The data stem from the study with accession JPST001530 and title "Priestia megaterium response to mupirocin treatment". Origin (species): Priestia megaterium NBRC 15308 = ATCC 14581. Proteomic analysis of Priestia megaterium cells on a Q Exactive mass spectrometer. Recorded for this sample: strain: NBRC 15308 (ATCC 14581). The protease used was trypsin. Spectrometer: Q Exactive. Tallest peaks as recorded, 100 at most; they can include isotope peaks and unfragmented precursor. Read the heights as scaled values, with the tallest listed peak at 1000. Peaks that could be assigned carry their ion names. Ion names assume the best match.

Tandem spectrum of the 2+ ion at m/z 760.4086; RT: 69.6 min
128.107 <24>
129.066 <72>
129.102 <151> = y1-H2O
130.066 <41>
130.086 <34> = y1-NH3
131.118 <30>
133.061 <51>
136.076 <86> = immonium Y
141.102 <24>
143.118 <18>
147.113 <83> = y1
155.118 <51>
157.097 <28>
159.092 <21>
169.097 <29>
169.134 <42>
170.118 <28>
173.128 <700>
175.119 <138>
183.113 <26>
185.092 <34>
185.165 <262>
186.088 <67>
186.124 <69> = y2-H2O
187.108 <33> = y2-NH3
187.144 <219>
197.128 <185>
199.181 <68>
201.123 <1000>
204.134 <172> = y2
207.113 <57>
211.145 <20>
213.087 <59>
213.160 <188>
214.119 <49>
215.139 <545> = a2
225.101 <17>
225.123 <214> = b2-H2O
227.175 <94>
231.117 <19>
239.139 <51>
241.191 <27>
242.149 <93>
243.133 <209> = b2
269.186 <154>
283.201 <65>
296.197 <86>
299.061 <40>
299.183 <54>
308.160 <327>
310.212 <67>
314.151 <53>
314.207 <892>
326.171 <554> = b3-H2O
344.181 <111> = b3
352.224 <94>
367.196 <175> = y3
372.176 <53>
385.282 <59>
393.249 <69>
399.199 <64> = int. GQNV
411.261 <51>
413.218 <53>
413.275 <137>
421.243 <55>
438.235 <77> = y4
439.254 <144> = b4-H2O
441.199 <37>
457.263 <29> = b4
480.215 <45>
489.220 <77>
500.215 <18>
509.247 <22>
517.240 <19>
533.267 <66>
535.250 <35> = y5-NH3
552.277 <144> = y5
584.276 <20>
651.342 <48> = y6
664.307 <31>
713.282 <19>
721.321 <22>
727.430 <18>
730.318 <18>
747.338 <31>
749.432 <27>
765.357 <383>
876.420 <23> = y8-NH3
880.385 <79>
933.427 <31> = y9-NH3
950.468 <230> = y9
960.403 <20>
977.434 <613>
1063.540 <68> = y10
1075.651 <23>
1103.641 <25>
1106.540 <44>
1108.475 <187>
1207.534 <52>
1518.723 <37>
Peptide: EITLLGQNVNAYGK (99%)
Chemical formula: C67H110N18O22 | Monoisotopic mass: 1518.8042 Da | Protein: tRNA-2-methylthio-N(6)-dimethylallyladenosine synthase (miaB, A0A0B6A9C7) | Residues: 259-272 | Protein's organism: Priestia megaterium
Another precursor seems to contribute: SILVMPDTMTQER (2+, m/z 760.88): y1 at 175.119 | b2 at 201.123 | b3 at 314.207 | b4 at 413.275 | y4 at 533.267 | y5 at 664.307 | y6 at 765.357 | y7 at 880.385 | y8 at 977.434 | y9 at 1108.475 | y10 at 1207.534